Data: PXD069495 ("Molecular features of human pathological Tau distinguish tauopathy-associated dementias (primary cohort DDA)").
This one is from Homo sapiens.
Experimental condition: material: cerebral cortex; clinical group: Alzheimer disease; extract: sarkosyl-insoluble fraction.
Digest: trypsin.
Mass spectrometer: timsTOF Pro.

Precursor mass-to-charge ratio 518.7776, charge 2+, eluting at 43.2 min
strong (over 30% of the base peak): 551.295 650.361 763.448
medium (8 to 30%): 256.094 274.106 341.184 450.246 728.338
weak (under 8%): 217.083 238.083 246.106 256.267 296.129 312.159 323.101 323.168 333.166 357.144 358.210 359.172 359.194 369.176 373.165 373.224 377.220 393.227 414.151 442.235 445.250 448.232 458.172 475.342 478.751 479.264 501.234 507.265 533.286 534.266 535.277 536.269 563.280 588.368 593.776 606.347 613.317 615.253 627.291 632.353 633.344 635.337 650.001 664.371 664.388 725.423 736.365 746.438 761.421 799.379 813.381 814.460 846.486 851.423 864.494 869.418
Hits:
#1 GDTLVTGFAR | 99%
Modified residues: none
Elemental formula: C45H73N13O15
Calculated mass: 1035.5349 Da
Precursor mass error: +5.5 ppm
Matched intensity: 71%
Protein: Methylcrotonoyl-CoA carboxylase beta chain, mitochondrial (MCCC2, Q9HCC0)
Position in protein: 352-361
Taxon: Homo sapiens
Measured neutral mass: 1035.541 Da
Matched peaks:
* 393.227 = y3
* 450.246 = y4
* 551.295 = y5
* 650.361 = y6
* 763.448 = y7
* 864.494 = y8
* 274.106 = b3
* 533.286 = y5-H2O
* 534.266 = y5-NH3
* 632.353 = y6-H2O
* 633.344 = y6-NH3
* 373.224 = y7-H2O 2+
* 846.486 = y8-H2O
* 256.094 = b3-H2O
* 369.176 = b4-H2O
* 246.106 = a3
* 217.083 = int. DT